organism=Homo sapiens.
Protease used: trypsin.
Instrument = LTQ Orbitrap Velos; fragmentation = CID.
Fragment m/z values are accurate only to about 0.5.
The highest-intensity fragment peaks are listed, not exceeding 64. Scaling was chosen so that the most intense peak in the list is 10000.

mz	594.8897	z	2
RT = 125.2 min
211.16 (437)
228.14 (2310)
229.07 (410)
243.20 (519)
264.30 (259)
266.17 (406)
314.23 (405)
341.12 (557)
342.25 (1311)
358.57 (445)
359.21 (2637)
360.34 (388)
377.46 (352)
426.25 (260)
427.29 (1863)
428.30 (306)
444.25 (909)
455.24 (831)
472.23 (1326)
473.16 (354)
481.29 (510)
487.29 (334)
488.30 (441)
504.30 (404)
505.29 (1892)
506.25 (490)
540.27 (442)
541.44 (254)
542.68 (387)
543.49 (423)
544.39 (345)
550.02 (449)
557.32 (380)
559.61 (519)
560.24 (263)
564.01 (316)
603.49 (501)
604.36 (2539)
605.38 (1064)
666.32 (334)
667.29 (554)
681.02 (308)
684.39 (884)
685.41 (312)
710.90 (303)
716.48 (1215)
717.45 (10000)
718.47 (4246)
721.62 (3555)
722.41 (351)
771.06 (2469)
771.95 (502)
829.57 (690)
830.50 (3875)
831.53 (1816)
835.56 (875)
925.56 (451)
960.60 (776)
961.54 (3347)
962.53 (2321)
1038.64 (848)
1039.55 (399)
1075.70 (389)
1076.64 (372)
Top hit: LNMILVQILK[+4.0251]
Probability: 0.99
Modifications: a SILAC label on K10; Chemical formula: C55H97[2H]4N13O13S; Calculated monoisotopic mass: 1187.7614 Da; Precursor mass error: +2.9 ppm; Source protein: Exportin-1 (XPO1, O14980); Protein positions: 130-139; Species: Homo sapiens; Measured neutral mass: 1187.765 Da; Order not fixed by the main ion series: Q7-I8
What each peak is: 211.16 is b2-17, 228.14 is b2, 264.30 is y2, 341.12 is b3-18, 342.25 is b3-17, 359.21 is b3 or y3-18, 444.25 is a4, 455.24 is b4-17, 472.23 is b4, 473.16 is b4+i, 481.29 is y8(2+), 487.29 is y4-18, 488.30 is y4-17, 505.29 is y4, 506.25 is y4+i, 557.32 is a5, 604.36 is y5, 605.38 is y5+i, 666.32 is b6-18, 667.29 is b6-17, 684.39 is b6, 685.41 is b6+i, 717.45 is y6, 718.47 is y6+i, 830.50 is y7, 831.53 is y7+i, 925.56 is b8, 961.54 is y8, 962.53 is y8+i, 1038.64 is b9, 1039.55 is b9+i, 1075.70 is y9